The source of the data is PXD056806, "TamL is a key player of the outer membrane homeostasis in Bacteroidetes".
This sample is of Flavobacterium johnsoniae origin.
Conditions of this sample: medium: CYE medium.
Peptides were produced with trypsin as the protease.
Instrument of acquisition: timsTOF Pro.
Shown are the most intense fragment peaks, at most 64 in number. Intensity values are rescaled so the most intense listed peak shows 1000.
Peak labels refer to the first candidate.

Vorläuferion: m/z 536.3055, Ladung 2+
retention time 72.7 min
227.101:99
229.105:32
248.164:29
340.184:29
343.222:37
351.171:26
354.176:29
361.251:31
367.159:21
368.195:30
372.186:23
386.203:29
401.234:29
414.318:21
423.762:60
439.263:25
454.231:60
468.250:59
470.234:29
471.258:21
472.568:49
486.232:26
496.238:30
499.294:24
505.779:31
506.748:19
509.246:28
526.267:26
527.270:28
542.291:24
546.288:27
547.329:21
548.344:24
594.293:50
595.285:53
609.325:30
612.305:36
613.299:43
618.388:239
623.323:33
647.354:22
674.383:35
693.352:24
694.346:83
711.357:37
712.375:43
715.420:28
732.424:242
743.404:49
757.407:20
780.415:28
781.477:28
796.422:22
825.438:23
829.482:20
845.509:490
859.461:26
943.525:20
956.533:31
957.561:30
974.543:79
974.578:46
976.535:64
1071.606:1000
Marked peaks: 248.16 y2 +TK; 361.25 y3 +L; 618.39 y6 +ASV; 732.42 y7 +N; 845.51 y8 +I; 974.54 y9 +E; 227.10 b2 +PE; 340.18 b3 +I; 454.23 b4 +N; 612.31 b6 +AS; 711.36 b7 +V; 956.53 y9-H2O; 594.29 b6-H2O; 693.35 b7-H2O; 694.35 b7-NH3; 1071.61 prec; 372.19 internal NASV; 386.20 internal INAS
Possible peptides:
1. PEINASVLTK | secure
PTMs: none; Formula: C47H82N12O16; Calculated mass: 1070.5972 Da; Matched intensity: 65%; Bonds covered: 7 of 9; From protein: Aspartate-semialdehyde dehydrogenase (asd, A0A1J7BVL8); Location: 107-116; Protein's organism: Flavobacterium johnsoniae; Measured neutral mass: 1070.596 Da; Specificity: one end was not made by the enzyme